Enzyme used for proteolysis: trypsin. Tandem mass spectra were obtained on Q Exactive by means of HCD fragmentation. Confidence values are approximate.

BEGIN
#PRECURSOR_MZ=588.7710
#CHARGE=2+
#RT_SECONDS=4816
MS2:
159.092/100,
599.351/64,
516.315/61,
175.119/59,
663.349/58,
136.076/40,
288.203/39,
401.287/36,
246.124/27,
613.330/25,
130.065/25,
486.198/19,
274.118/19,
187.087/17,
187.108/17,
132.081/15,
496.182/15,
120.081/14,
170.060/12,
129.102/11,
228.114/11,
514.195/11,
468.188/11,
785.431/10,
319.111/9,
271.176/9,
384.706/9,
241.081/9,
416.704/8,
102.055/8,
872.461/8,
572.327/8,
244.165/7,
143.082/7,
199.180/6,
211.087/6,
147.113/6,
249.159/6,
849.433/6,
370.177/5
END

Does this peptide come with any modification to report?
Yes, specifically cyclisation to pyroglutamate on the N-terminus and oxidation on M5.

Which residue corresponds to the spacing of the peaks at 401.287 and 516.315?
The step is 115.028; aspartate (D) has residue mass 115.027 and matches it.

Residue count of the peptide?
9 residues.

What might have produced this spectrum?
[Gln->pyro-Glu]-QESWM[Oxidation]DIIR (firm, 99%)

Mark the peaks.
102.055 (immonium E), 159.092 (immonium W), 175.119 (y1), 241.081 (b2), 246.124 (int(SW-28)), 271.176 (y2-17), 274.118 (int(SW)), 288.203 (y2), 401.287 (y3), 416.704 (y6-17^2+), 486.198 (a4), 496.182 (b4-18), 514.195 (b4), 516.315 (y4), 599.351 (y5-64), 663.349 (y5), 785.431 (y6-64), 849.433 (y6), 872.461 (y7-64)